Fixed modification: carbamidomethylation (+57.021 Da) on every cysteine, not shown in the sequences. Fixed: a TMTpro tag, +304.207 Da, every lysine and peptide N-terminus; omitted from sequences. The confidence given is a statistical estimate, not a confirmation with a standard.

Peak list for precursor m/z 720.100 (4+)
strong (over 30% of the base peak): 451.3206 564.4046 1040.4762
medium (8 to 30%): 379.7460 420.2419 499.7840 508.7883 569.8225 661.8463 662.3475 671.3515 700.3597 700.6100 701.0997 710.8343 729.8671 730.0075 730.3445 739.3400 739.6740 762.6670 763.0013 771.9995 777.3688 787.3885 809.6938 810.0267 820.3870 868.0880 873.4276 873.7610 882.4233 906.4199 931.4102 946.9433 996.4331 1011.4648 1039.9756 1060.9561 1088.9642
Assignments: 451.3206 [y1 +K], 564.4046 [y2 +I], 379.7460 [y4++ +GH], 508.7883 [y6++ +EE], 420.2419 [b1 +D], 569.8225 [b5++], 710.8343 [b7++ +S[+79.9663]D], 931.4102 [b10++ +YYD], 1088.9642 [b13++ +EEG], 771.9995 [b14+++ +H], 809.6938 [b15+++ +I], 499.7840 [y6-H2O++], 661.8463 [b7-H3PO4++], 882.4233 [b10-H3PO4++], 946.9433 [b11-H3PO4++], 1011.4648 [b12-H3PO4++], 1039.9756 [b13-H3PO4++], 662.3475 [b7-H3PO4++ isotope], 810.0267 [b15+++ isotope], 1040.4762 [b13-H3PO4++ isotope]
Interpretation: DNGKDS[+79.9663]DYYDEEGHIK (prob. 99%)
Explained intensity: 59%
Bonds covered: 8 of 15
Source protein: Histone deacetylase complex subunit SAP18, putative (PF3D7_0711400, Q8IBX6)
Position in protein: 335-350
Organism: Plasmodium falciparum
Stretches of unproven order: N2-D5, S6-D7, Y8-D10

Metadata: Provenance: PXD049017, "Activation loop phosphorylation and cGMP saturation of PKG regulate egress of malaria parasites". Species sampled: Plasmodium falciparum 3D7. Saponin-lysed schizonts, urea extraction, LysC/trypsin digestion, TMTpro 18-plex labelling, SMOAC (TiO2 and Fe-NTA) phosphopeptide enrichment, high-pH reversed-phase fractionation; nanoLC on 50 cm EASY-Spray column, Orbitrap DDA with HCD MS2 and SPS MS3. The sample: strain: 3D7; material: schizonts; treatment: compound 2 for 2 h then washout for 15 min; extract: phosphopeptides (SMOAC TiO2 and Fe-NTA), high pH reversed-phase fraction; tmt mix: PKG-GFP control, pkg T695A and pkg T695E lines (rapamycin treated), 3 biological x 2 technical replicates; fraction: 4. The digest was prepared with trypsin. Note that the data were acquired on Orbitrap Eclipse with CID fragmentation.